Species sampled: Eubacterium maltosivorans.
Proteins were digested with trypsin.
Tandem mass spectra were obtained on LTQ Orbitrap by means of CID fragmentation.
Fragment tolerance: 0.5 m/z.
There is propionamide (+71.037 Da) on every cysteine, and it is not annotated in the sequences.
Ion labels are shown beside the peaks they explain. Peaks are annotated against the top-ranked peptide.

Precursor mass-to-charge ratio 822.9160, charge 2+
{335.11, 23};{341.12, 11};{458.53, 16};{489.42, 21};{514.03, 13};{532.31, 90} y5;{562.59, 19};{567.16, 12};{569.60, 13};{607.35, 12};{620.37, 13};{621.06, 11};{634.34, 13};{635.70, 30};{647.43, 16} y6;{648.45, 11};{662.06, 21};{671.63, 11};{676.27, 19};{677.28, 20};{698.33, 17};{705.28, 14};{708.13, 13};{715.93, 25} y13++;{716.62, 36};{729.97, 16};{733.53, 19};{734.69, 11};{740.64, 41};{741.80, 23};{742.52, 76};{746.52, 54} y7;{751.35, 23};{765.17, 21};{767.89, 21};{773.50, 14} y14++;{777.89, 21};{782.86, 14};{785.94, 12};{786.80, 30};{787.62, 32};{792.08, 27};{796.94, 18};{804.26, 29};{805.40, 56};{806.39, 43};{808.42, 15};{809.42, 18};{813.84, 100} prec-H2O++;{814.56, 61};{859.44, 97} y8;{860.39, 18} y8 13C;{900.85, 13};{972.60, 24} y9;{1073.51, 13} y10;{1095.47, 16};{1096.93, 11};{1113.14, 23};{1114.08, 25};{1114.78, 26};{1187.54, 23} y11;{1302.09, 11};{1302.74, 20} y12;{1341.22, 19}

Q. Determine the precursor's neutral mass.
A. 1643.817 Da. Working: subtract the proton mass 1.00728 from the m/z, then multiply by 2.

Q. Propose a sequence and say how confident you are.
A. VDKDNTIIVDGQGDR
Posterior probability: 0.99